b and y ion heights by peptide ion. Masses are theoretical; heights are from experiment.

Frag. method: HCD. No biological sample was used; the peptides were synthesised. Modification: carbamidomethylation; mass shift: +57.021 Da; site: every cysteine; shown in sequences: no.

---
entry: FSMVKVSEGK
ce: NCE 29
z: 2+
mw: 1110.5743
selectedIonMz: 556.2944
mz_values: [147.1128, 204.1343, 235.1077, 333.1768, 366.1482, 390.2097, 420.2089, 439.2442, 465.2166, 482.7602, 519.2773, 647.3723, 746.4407, 877.4811, 908.4546, 964.5132]
intensity_values: [55, 77, 44, 8, 32, 8, 22, 74, 21, 100, 50, 73, 57, 43, 36, 27]
ann: ["y1", "y2", "b2", "y3", "b3", "b7++", "y4", "y8++", "b4", "y9++", "y5", "y6", "y7", "y8", "b8", "y9"]

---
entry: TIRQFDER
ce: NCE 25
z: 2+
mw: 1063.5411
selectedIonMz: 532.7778
mz_values: [175.1190, 215.1390, 304.1616, 371.2401, 419.1885, 425.7119, 499.2987, 566.2569, 694.3155, 761.3940, 890.4366]
intensity_values: [17, 2, 100, 2, 1, 2, 1, 1, 4, 86, 16]
ann: ["y1", "b2", "y2", "b3", "y3", "y6++", "b4", "y4", "y5", "b6", "b7"]

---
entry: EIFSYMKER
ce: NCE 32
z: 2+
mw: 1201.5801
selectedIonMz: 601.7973
mz_values: [175.1190, 243.1339, 363.6838, 407.1998, 432.2565, 477.2344, 480.7340, 537.2761, 563.2970, 726.3604, 813.3923, 899.4332, 960.4608]
intensity_values: [44, 32, 8, 20, 18, 7, 40, 18, 37, 33, 60, 6, 100]
ann: ["y1", "b2", "y5++", "y6++", "y3", "b4", "y7++", "y8++", "y4", "y5", "y6", "b7", "y7"]

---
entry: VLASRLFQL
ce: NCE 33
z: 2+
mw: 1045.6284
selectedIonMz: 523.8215
mz_values: [132.1019, 213.1598, 260.1605, 264.1686, 284.1969, 320.7107, 394.2449, 407.2289, 458.2742, 474.2873, 527.3300, 640.4141, 676.4141, 763.4461, 787.4825, 834.4832, 915.5411, 947.5673]
intensity_values: [3, 20, 2, 1, 2, 1, 1, 1, 1, 1, 4, 4, 3, 14, 11, 100, 5, 18]
ann: ["y1", "b2", "y2", "b5++", "b3", "b6++", "b7++", "y3", "b8++", "y8++", "b5", "b6", "y5", "y6", "b7", "y7", "b8", "y8"]

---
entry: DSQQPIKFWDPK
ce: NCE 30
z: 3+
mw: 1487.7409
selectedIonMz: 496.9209
mz_values: [147.1128, 203.0663, 244.1656, 331.1248, 359.1925, 410.7213, 459.1834, 467.2633, 515.7897, 545.2719, 556.2361, 565.7851, 579.8190, 643.8482, 669.3203, 687.3643, 692.3402, 820.4352, 933.5193, 944.4836, 1030.5720, 1130.5629]
intensity_values: [8, 8, 100, 2, 1, 1, 3, 1, 6, 2, 1, 1, 1, 2, 1, 2, 7, 4, 1, 1, 6, 1]
ann: ["y1", "b2", "y2", "b3", "y3", "y6++", "b4", "y7++", "y8++", "y4", "b5", "b9++", "y9++", "y10++", "b6", "y11++", "y5", "y6", "y7", "b8", "y8", "b9"]

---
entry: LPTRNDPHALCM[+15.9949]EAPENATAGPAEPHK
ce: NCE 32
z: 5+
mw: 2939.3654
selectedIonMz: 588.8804
mz_values: [147.1128, 211.1441, 284.1717, 339.6821, 349.1850, 368.1928, 372.5367, 381.2245, 403.7114, 425.8803, 440.2177, 454.2352, 466.2408, 468.2929, 474.8921, 489.7538, 501.7594, 510.2671, 517.9062, 546.7753, 558.3015, 581.3042, 611.2966, 638.3168, 659.8229, 678.3569, 678.6438, 695.3415, 697.3628, 711.8345, 712.3264, 735.3784, 776.3558, 794.4155, 806.4155, 811.8743, 907.4632, 931.4744, 978.5003, 1002.5115, 1092.5432, 1115.5956, 1221.5858]
intensity_values: [4, 1, 6, 17, 2, 11, 1, 48, 3, 17, 16, 3, 13, 1, 3, 1, 18, 6, 16, 3, 21, 9, 2, 54, 79, 23, 2, 4, 100, 37, 29, 38, 54, 2, 26, 17, 17, 3, 6, 5, 12, 3, 3]
ann: ["y1", "b2", "y2", "y6++", "b6++", "y7++", "b10+++", "y3", "y8++", "b11+++", "y13+++", "y9++", "b8++", "b4", "b12+++", "y10++", "b9++", "y4", "b13+++", "y11++", "b10++", "y5", "y12++", "b11++", "y13++", "y6", "b18+++", "y14++", "b6", "b12++", "b19+++", "y7", "b13++", "b7", "y8", "b14++", "y9", "b8", "y10", "b9", "y11", "b10", "y12"]

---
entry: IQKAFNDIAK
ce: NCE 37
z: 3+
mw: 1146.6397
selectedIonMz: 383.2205
mz_values: [147.1128, 218.1499, 242.1499, 331.2340, 370.2449, 409.2138, 441.2820, 446.2609, 453.7558, 560.3038, 588.3504, 707.3723, 778.4094, 817.4203, 906.5043]
intensity_values: [87, 100, 12, 32, 2, 1, 8, 20, 1, 16, 2, 19, 30, 2, 1]
ann: ["y1", "y2", "b2", "y3", "b3", "b7++", "b4", "y4", "y8++", "y5", "b5", "y6", "y7", "b7", "y8"]

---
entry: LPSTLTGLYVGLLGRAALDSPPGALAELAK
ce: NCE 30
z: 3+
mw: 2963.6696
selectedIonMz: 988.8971
mz_values: [147.1128, 211.1441, 218.1499, 298.1761, 331.2340, 399.2238, 460.2766, 483.7846, 512.3079, 531.3137, 670.3770, 783.4611, 818.9545, 842.4932, 869.5091, 946.5244, 960.5493, 966.5618, 1000.0648, 1010.0835, 1053.5939, 1091.6151, 1102.6143, 1148.1572, 1161.1469, 1168.6208, 1176.6680, 1227.1918, 1283.7338, 1334.2576, 1377.7737]
intensity_values: [76, 100, 61, 46, 62, 67, 36, 18, 33, 29, 24, 25, 18, 32, 58, 29, 65, 84, 53, 39, 99, 62, 22, 22, 25, 28, 83, 89, 69, 20, 54]
ann: ["y1", "b2", "y2", "b3", "y3", "b4", "y4", "y10++", "b5", "y5", "b7", "b8", "y17++", "b17++", "y9", "b9", "y20++", "y10", "b20++", "y21++", "y11", "y22++", "b11", "y23++", "b24++", "y12", "y24++", "y25++", "y26++", "y27++", "y28++"]

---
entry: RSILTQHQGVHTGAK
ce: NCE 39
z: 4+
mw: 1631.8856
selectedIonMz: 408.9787
mz_values: [147.1128, 218.1499, 244.1404, 257.1426, 275.1714, 312.1666, 357.2245, 376.2191, 418.7405, 467.7463, 470.3085, 482.7698, 496.2673, 511.2805, 513.2780, 560.8147, 571.3562, 612.3464, 669.3679, 699.4148, 836.4737]
intensity_values: [67, 23, 36, 5, 31, 4, 100, 41, 13, 6, 57, 13, 6, 29, 25, 5, 23, 4, 13, 43, 11]
ann: ["y1", "y2", "b2", "y5++", "y3", "y9+++", "b3", "y4", "b7++", "y9++", "b4", "b8++", "b14+++", "b9++", "y5", "b10++", "b5", "y6", "y7", "b6", "b7"]

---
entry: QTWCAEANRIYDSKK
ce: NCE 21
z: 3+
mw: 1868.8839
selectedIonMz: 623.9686
mz_values: [147.1128, 230.1135, 362.2398, 416.1928, 477.2667, 512.2827, 547.8013, 640.3301, 647.8411, 727.8564, 754.8330, 798.3490, 820.8961, 862.3965, 871.4200]
intensity_values: [30, 31, 20, 15, 4, 6, 31, 10, 100, 74, 10, 3, 92, 8, 17]
ann: ["y1", "b2", "y3", "b3", "y4", "y8++", "y9++", "y5", "y11++", "y12++", "b12++", "b13++", "y13++", "b14++", "y14++"]

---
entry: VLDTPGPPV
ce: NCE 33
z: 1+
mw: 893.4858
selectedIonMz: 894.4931
mz_values: [118.0863, 213.1598, 215.1390, 312.1918, 328.1867, 369.2133, 429.2344, 466.2660, 526.2871, 567.3137, 583.3086, 680.3614, 777.4141, 795.4247]
intensity_values: [1, 4, 17, 100, 4, 12, 5, 50, 1, 4, 1, 1, 1, 1]
ann: ["y1", "b2", "y2", "y3", "b3", "y4", "b4", "y5", "b5", "y6", "b6", "b7", "b8", "y8"]

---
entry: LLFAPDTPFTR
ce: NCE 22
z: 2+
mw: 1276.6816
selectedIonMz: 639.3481
mz_values: [175.1190, 227.1754, 276.1666, 374.2438, 417.2112, 423.2350, 445.2809, 452.7298, 520.2878, 526.2640, 542.3337, 582.8060, 621.3355, 657.3607, 736.3624, 758.4083, 833.4152, 904.4523, 1051.5208, 1103.5771, 1164.6047]
intensity_values: [1, 38, 1, 38, 41, 1, 36, 8, 4, 20, 1, 4, 7, 1, 2, 2, 100, 23, 34, 1, 1]
ann: ["y1", "b2", "y2", "b3", "y7++", "y3", "b4", "y8++", "y4", "y9++", "b5", "y10++", "y5", "b6", "y6", "b7", "y7", "y8", "y9", "b10", "y10"]

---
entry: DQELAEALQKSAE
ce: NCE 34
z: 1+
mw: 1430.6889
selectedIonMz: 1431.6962
mz_values: [148.0604, 244.0928, 306.1296, 373.1354, 434.2245, 486.2195, 557.2566, 562.2831, 675.3672, 686.2991, 746.4043, 757.3363, 870.4203, 875.4469, 946.4840, 998.4789, 1059.5681, 1126.5739, 1188.6107, 1213.6060, 1284.6431, 1316.6692]
intensity_values: [3, 37, 2, 91, 54, 63, 50, 38, 33, 60, 31, 100, 38, 14, 11, 7, 6, 2, 3, 28, 9, 3]
ann: ["y1", "b2", "y3", "b3", "y4", "b4", "b5", "y5", "y6", "b6", "y7", "b7", "b8", "y8", "y9", "b9", "y10", "b10", "y11", "b11", "b12", "y12"]